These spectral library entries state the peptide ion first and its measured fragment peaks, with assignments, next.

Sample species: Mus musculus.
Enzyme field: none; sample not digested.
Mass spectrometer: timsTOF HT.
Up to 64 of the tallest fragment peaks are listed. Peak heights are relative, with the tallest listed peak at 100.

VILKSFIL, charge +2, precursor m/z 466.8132
198.790 ... 11;
213.159 ... 13 [b_2];
214.158 ... 20;
233.176 ... 17;
235.108 ... 12;
246.187 ... 26;
246.193 ... 13;
269.139 ... 18;
283.207 ... 15;
310.250 ... 18;
315.222 ... 25;
329.214 ... 15;
329.220 ... 15 [int LKS];
335.210 ... 28;
348.192 ... 17 [int SFI];
363.542 ... 15;
365.069 ... 14;
374.193 ... 11;
382.770 ... 16;
391.199 ... 26;
397.276 ... 14;
399.651 ... 12;
407.268 ... 13;
413.798 ... 11;
413.816 ... 11;
429.247 ... 21;
441.248 ... 12;
448.716 ... 24;
454.338 ... 13 [b_4];
458.276 ... 29;
461.276 ... 20 [y_4-H2O];
476.288 ... 66 [int LKSF];
476.300 ... 14;
504.287 ... 15;
522.182 ... 12;
541.369 ... 18 [b_5];
561.371 ... 53;
562.382 ... 13;
571.362 ... 15;
571.371 ... 10;
589.373 ... 61 [y_5-H2O];
589.392 ... 22;
590.364 ... 11;
591.440 ... 16;
600.368 ... 12;
607.386 ... 19 [y_5];
610.393 ... 14;
617.364 ... 11;
621.199 ... 11;
642.433 ... 40;
646.429 ... 10;
656.420 ... 12;
670.430 ... 50 [b_6-H2O];
670.459 ... 12;
672.434 ... 25;
674.479 ... 16;
675.454 ... 11;
685.449 ... 12;
688.439 ... 45 [b_6];
702.465 ... 38;
720.464 ... 60 [y_6];
720.477 ... 43;
721.464 ... 100;
833.552 ... 30 [y_7]
Confidence: 0.99

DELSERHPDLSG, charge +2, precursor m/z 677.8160
213.083 ... 6;
245.077 ... 18 [b_2];
276.155 ... 9 [y_3];
296.671 ... 4;
312.148 ... 4;
326.172 ... 5 [int PDL];
326.179 ... 5;
358.159 ... 7 [b_3];
365.205 ... 6;
413.202 ... 5 [int PDLS];
417.218 ... 4;
427.183 ... 9 [b_4-H2O];
462.656 ... 4;
475.205 ... 4;
488.235 ... 79 [y_5];
501.190 ... 5;
504.745 ... 9;
518.251 ... 4;
518.264 ... 9;
519.724 ... 4;
530.724 ... 6;
540.243 ... 100 [b_9²⁺];
540.310 ... 5;
540.758 ... 5;
555.778 ... 25 [y_10²⁺];
556.222 ... 5 [b_5-H2O];
556.296 ... 6;
574.789 ... 5;
576.098 ... 5;
582.788 ... 34;
589.745 ... 6;
596.785 ... 53 [b_10²⁺];
597.285 ... 57 [b_10²⁺ isotope];
609.292 ... 5;
612.317 ... 4;
613.661 ... 4;
618.289 ... 9;
620.307 ... 13 [y_11²⁺];
622.287 ... 6;
625.289 ... 12 [y_6];
626.302 ... 17;
631.283 ... 4;
631.292 ... 5 [b_11-H2O²⁺];
631.795 ... 16 [b_11-NH3²⁺];
632.305 ... 5;
636.657 ... 4;
640.300 ... 46 [b_11²⁺];
654.812 ... 6;
657.305 ... 4;
659.809 ... 7;
668.809 ... 20 [p-H2O²⁺];
668.821 ... 7;
722.324 ... 6;
730.332 ... 5 [b_6];
730.346 ... 5;
730.356 ... 4;
752.360 ... 5;
781.403 ... 6 [y_7];
867.397 ... 67 [b_7];
910.434 ... 5 [y_8];
997.466 ... 24 [y_9];
998.456 ... 5;
998.493 ... 6;
1111.572 ... 5
Confidence: 0.99

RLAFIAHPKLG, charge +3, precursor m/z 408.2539
209.101 ... 3 [int AH];
217.108 ... 3;
225.172 ... 3;
226.154 ... 21 [int PK];
227.161 ... 4;
233.075 ... 4;
264.170 ... 3;
270.178 ... 6;
279.180 ... 3;
296.206 ... 6;
300.192 ... 3 [y_3-NH3];
311.250 ... 4;
312.244 ... 6;
313.232 ... 21 [a_3];
317.218 ... 25 [y_3];
321.225 ... 4;
322.186 ... 6 [int IAH];
322.225 ... 5;
324.201 ... 4 [b_3-NH3];
327.197 ... 3;
339.240 ... 15 [int PKL];
339.246 ... 3;
340.232 ... 7;
341.228 ... 61 [b_3];
342.227 ... 7;
343.214 ... 5;
345.200 ... 6;
346.212 ... 5;
373.915 ... 4;
383.747 ... 5;
400.263 ... 3;
414.270 ... 41 [y_4];
414.338 ... 4;
415.264 ... 4;
443.272 ... 13;
460.302 ... 87 [a_4];
462.282 ... 3;
471.269 ... 10 [b_4-NH3];
472.285 ... 4;
477.782 ... 4;
488.298 ... 100 [b_4];
518.308 ... 4;
518.320 ... 3;
525.324 ... 3;
533.320 ... 18;
534.333 ... 4;
547.339 ... 5;
551.330 ... 3 [y_5];
557.343 ... 4;
573.386 ... 56 [a_5];
584.356 ... 3 [b_5-NH3];
587.339 ... 3;
600.396 ... 8;
601.384 ... 37 [b_5];
622.357 ... 8;
622.370 ... 9 [y_6];
627.379 ... 4;
644.426 ... 49 [a_6];
672.419 ... 42 [b_6];
673.438 ... 5;
782.489 ... 9;
809.473 ... 5 [b_7];
809.486 ... 6;
810.493 ... 6
Confidence: 0.99

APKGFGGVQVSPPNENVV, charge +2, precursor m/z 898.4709
275.118 ... 7;
460.245 ... 14 [y_4];
473.271 ... 11;
574.282 ... 9 [y_5];
586.302 ... 11;
615.318 ... 8 [b_7];
651.306 ... 14 [int PPNENV];
652.319 ... 15;
655.797 ... 8;
672.339 ... 8;
699.378 ... 12;
714.389 ... 13 [b_8];
723.768 ... 8;
726.380 ... 8;
728.333 ... 9;
732.852 ... 8;
733.888 ... 9;
739.347 ... 7;
768.390 ... 100 [y_7];
768.411 ... 8;
769.372 ... 10;
773.879 ... 8;
782.885 ... 9;
782.896 ... 7;
790.395 ... 34 [b_16²⁺];
790.900 ... 44 [b_16²⁺ isotope];
799.040 ... 10;
802.390 ... 9;
825.939 ... 8;
830.936 ... 12 [b_17-H2O²⁺];
832.417 ... 13;
837.320 ... 8;
839.927 ... 66 [b_17²⁺];
840.400 ... 11;
840.468 ... 8;
840.737 ... 13;
841.068 ... 12;
841.079 ... 7;
842.455 ... 11 [b_9];
843.458 ... 13;
855.430 ... 28 [y_8];
857.435 ... 14;
858.283 ... 9;
865.818 ... 9;
881.426 ... 9;
889.957 ... 19 [p-NH3²⁺];
890.472 ... 11;
900.080 ... 10;
900.427 ... 15;
900.612 ... 9;
904.465 ... 8;
912.934 ... 14;
934.682 ... 8;
941.519 ... 14 [b_10];
953.525 ... 9;
960.940 ... 8;
961.083 ... 8;
983.022 ... 9;
992.039 ... 8;
1018.265 ... 8;
1028.551 ... 43 [b_11];
1035.480 ... 9;
1086.569 ... 8;
1145.032 ... 8
Confidence: 0.99